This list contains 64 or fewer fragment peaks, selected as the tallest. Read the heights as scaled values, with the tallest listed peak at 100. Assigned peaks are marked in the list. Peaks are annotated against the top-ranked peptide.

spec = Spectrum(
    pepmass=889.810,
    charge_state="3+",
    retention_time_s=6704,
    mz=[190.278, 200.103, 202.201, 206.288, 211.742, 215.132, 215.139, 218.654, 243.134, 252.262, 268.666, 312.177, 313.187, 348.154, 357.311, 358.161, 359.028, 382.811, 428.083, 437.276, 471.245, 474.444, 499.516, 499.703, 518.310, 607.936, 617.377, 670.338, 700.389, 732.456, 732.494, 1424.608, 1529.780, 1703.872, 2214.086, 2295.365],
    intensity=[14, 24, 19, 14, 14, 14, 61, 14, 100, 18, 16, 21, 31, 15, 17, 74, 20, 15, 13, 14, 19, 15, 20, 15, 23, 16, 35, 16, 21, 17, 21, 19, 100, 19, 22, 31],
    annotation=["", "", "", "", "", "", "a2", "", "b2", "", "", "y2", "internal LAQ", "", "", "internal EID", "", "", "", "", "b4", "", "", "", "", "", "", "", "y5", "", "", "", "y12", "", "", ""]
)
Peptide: LEIDELAQILPTEQNFLLQFHR
Confidence: 0.60
Competing matches: anything else 0.40
Observed mass: 2666.408 Da

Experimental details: The peptides come from proteins digested with trypsin. The measurements were made on Q Exactive.